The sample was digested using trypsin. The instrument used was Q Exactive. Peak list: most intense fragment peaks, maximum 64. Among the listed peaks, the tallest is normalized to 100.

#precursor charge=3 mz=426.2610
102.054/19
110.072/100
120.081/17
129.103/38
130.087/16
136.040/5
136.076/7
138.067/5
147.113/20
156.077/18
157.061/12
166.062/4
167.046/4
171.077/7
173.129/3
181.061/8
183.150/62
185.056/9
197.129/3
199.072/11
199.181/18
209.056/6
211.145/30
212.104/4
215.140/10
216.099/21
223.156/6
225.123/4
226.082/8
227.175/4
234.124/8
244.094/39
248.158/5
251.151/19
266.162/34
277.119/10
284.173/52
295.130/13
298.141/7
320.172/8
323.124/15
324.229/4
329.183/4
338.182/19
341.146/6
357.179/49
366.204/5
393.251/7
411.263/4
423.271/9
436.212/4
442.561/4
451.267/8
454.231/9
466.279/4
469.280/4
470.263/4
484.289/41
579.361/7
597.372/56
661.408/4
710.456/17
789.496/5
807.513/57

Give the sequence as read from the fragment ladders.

For precursor m/z 426.2610 and charge 3+: neutral mass 1275.761 Da.

Series: y; read from: C-terminus; start: water plus a proton (19.018):
y1 147.113: +128.095 = K
y2 284.173: +137.060 = H
y4 484.289: +200.116 = perhaps L/I + S, or T + V (order unknown)
y5 597.372: +113.083 = L/I
y6 710.456: +113.084 = L/I
y7 807.513: +97.057 = P
Gap from the last y ion to MH+: 469.26 = unidentified residues

The b series goes from the N-terminus, and its starting value is a proton (1.007):
b2 244.094: +243.087 = perhaps D + Q, or E + N, or G + W (order unknown)
b3 357.179: +113.085 = L/I
b4 470.263: +113.084 = L/I

What the steps support is <243.087>LLPLL<200.116>HK; they leave the rest open. Leu and Ile weigh the same, so both are written L.

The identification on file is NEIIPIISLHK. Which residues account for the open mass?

243.087 = NE (calculated 243.086)
200.116 = SL (calculated 200.116)
Whole peptide: calculated 1275.755 Da, measured 1275.761.

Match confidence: confident, 99%
Ions assigned:
- y1, 147.113
- y2, 284.173
- y4, 484.289
- y5, 597.372
- y6, 710.456
- y7, 807.513
- b2, 244.094
- b3, 357.179
- b4, 470.263
- y1-H2O, 129.103
- y1-NH3, 130.087
- y2-H2O, 266.162
- y4-H2O, 466.279
- y5-H2O, 579.361
- y7-H2O, 789.496
- b2-H2O, 226.082
- a2, 216.099
- a3, 329.183
- int. IP-CO, 183.150
- int. II-CO, 199.181
- int. IP, 211.145
- int. LH-CO, 223.156
- int. II, 227.175
- int. LH, 251.151
- int. SLH-H2O, 320.172
- int. IIP, 324.229
- int. SLH, 338.182
- int. PIIS, 411.263
- int. ISLH, 451.267
- int. PIISLH, 661.408
- imm(E), 102.054
- imm(H), 110.072